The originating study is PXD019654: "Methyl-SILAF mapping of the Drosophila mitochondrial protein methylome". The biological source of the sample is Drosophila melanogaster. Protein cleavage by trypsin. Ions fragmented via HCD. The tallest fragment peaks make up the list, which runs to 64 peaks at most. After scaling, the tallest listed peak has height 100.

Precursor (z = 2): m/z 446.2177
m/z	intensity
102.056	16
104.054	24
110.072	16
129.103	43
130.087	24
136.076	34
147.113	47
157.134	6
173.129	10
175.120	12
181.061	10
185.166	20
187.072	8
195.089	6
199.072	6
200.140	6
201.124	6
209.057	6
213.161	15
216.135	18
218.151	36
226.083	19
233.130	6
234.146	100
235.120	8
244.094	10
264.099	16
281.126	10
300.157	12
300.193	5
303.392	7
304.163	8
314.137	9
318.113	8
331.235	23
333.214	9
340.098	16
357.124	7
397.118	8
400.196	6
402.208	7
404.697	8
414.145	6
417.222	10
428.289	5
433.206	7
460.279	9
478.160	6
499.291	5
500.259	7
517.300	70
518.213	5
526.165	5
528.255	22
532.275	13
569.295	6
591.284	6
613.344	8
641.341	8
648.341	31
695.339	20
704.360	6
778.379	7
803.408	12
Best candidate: ENMGELAK (high)
PTMs: none | Monoisotopic mass: 890.4168 Da | Share of listed intensity explained: 42% | Cleavages seen: 6 of 7 | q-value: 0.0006 | Observed mass: 890.421 Da
Peak identities:
ion	m/z
y1	147.113
y2	218.151
y3	331.235
y4	460.279
y5	517.300
y6	648.341
b2	244.094
y1-H2O	129.103
y1-NH3	130.087
y2-H2O	200.140
y2-NH3	201.124
y5-H2O	499.291
b2-H2O	226.083
b3-H2O	357.124
b4-H2O	414.145
a1	102.056
int(GEL)	300.157
int(MGE)	318.113
imm. M	104.054